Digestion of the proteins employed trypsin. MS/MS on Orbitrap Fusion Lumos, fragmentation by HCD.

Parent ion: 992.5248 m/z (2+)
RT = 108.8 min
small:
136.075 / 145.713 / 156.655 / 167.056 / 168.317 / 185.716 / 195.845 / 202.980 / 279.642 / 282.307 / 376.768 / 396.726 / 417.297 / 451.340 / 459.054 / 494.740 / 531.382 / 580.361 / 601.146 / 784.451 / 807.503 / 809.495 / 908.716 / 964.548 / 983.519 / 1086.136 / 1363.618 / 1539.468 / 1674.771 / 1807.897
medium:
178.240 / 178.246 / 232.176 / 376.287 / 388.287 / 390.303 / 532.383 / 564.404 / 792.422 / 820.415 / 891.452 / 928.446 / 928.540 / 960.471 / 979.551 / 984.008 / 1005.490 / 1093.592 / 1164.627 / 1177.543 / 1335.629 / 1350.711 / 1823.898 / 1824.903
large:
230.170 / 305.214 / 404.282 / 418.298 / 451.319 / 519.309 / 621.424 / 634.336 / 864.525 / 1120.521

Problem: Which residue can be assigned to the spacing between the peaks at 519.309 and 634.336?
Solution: For a gap of 115.027, the match is aspartate (D), with residue mass 115.027.

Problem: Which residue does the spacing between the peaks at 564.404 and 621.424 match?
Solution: The gap comes to 57.020. The residue that fits is glycine (G), residue mass 57.021.

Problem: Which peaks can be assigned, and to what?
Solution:
ion	m/z
y1	451.319
y2	564.404
y3	621.424
y4	807.503
y5	864.525
y6	979.551
y7	1093.592
y8	1164.627
y9	1350.711
b1	404.282
b2	519.309
b3	634.336
b4	820.415
b5	891.452
b6	1005.490
b7	1120.521
b8	1177.543
b9	1363.618
a1	376.287
a4	792.422
a9	1335.629
p-18^2+	983.519
p-17^2+	984.008
intact tag	305.214

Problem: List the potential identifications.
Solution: (+304.21)-VDDWANDGWGLK(+304.21)
Probability correct: 0.99

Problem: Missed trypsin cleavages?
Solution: Zero missed sites.